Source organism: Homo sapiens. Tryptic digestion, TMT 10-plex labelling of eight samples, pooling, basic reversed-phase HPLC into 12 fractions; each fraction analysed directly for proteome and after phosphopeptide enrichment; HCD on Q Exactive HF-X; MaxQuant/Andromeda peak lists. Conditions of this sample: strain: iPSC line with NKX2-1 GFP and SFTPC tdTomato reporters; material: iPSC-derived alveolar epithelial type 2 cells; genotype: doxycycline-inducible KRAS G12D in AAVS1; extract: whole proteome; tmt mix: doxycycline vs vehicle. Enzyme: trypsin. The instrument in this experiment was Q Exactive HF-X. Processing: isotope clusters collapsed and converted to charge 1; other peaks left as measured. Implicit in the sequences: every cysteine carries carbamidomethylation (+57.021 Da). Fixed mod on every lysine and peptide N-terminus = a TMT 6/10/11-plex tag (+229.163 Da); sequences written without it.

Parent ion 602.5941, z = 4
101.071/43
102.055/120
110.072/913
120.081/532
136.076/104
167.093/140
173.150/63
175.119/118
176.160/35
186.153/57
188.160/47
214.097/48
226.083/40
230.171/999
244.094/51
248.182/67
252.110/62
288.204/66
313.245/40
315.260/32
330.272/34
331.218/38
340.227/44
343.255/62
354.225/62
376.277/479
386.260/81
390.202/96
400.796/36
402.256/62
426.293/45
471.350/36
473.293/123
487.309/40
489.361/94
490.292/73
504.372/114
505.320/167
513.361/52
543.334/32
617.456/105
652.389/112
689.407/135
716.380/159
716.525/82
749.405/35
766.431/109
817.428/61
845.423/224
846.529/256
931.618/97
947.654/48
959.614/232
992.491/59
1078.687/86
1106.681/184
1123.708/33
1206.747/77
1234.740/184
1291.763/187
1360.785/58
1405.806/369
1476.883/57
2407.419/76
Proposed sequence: CVKIFQGNVHNFEK [99%]
Theoretical neutral mass: 2406.3451 Da
Precursor error: +0.9 ppm
Intensity explained: 65%
Backbone bonds with an ion: 11 of 13
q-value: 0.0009
Source protein: U5 small nuclear ribonucleoprotein 40 kDa protein (SNRNP40, Q96DI7)
Position in protein: 273-286
Observed mass: 2406.347 Da
Residues whose order the peaks leave open: V2-K3, V9-H10
Peak annotations: 230.171: whole tag | 110.072: imm H | 120.081: imm F | 376.277: y(1) | 1405.806: b(8) | 846.529: b(3) | 959.614: b(4) | 1291.763: b(7) | 1106.681: b(5) | 1234.740: b(6) | 505.320: y(2) | 102.055: imm E | 652.389: y(3) | 766.431: y(4) | 931.618: a(4) | 390.202: b(1) | 1078.687: a(5) | 1206.747: a(6) | 252.110: internal HN | 101.071: imm Q | 487.309: y(2)-H2O | 471.350: internal KI | 749.405: y(4)-NH3